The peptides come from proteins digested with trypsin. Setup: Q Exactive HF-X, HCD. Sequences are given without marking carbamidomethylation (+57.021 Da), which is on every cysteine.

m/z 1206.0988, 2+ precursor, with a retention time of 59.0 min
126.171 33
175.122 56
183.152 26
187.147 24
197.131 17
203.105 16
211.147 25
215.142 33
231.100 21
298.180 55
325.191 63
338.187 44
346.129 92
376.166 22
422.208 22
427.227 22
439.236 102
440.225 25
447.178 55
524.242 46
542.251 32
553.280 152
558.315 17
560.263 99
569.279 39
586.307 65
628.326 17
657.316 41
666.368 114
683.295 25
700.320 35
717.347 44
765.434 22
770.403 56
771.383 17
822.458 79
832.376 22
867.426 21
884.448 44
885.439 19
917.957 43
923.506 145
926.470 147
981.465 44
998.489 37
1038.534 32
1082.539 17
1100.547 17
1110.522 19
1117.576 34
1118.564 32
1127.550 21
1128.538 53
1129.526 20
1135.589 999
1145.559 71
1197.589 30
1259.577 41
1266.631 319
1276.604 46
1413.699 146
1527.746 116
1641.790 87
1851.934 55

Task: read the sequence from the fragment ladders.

The precursor appears at m/z 1206.0988 with charge 2+; its neutral mass is 2410.183 Da.

y ladder, read from the C-terminal end, beginning with water plus a proton (19.018):
y1 175.122: +156.104 = R
y2 338.187: +163.065 = Y
y3 439.236: +101.049 = T
y4 553.280: +114.044 = N
y5 666.368: +113.088 = L/I
y6 765.434: +99.066 = V
y7 822.458: +57.024 = G
y8 923.506: +101.048 = T
y9 1038.534: +115.028 = D
y10 1135.589: +97.055 = P
y11 1266.631: +131.042 = M
y12 1413.699: +147.068 = F
y13 1527.746: +114.047 = N
y14 1641.790: +114.044 = N
y16 1851.934: +210.144 = a gap consistent with L/I + P
Last y ion to whole peptide (MH+): 559.26 = a stretch of undetermined residues

The b series is read from the N-terminus and starts from a proton (1.007):
b2 215.142: +214.135 = a gap consistent with L/I + T
b(n) 560.263: +345.121 = a stretch of undetermined residues
b(n) 657.316: +97.053 = P
b(n) 770.403: +113.087 = L/I
b(n) 884.448: +114.045 = N
b(n) 998.489: +114.041 = N
b(n) 1145.559: +147.070 = F
b(n) 1276.604: +131.045 = M

These singly charged ions give only part of the sequence: <gap 214.135><gap 345.121>PLNNFMPDTGVLNTYR. Leu and Ile weigh the same, so both are written L.

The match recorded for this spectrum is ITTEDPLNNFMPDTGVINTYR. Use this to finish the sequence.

214.135 Da is IT, whose residues add up to 214.132.
345.121 Da is TED, whose residues add up to 345.117.
Total: 2410.147 Da calculated, 2410.183 Da from the precursor.

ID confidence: 99%
Interpreted peaks: 175.122 is y(1) | 183.152 is int. PL-CO | 187.147 is a(2) | 197.131 is b(2)-H2O | 203.105 is int. TT | 211.147 is int. PL | 215.142 is b(2) | 231.100 is int. TE | 298.180 is b(3)-H2O | 325.191 is int. PLN | 338.187 is y(2) | 346.129 is int. TED | 376.166 is int. NNF | 422.208 is y(3)-NH3 | 427.227 is b(4)-H2O | 439.236 is y(3) | 447.178 is int. TTED | 542.251 is b(5)-H2O | 553.280 is y(4) | 560.263 is b(5) | 586.307 is int. PLNNF | 657.316 is b(6) | 666.368 is y(5) | 717.347 is int. PLNNFM | 765.434 is y(6) | 770.403 is b(7) | 822.458 is y(7) | 867.426 is b(8)-NH3 | 884.448 is b(8) | 917.957 is y(16)-NH3^2+ | 923.506 is y(8) | 926.470 is y(16)^2+ | 981.465 is b(9)-NH3 | 998.489 is b(9) | 1038.534 is y(9) | 1117.576 is y(10)-H2O | 1118.564 is y(10)-NH3 | 1127.550 is b(10)-H2O | 1128.538 is b(10)-NH3 | 1135.589 is y(10) | 1145.559 is b(10) | 1197.589 is precursor-NH3^2+ | 1259.577 is b(11)-NH3 | 1266.631 is y(11) | 1276.604 is b(11) | 1413.699 is y(12) | 1527.746 is y(13) | 1641.790 is y(14) | 1851.934 is y(16)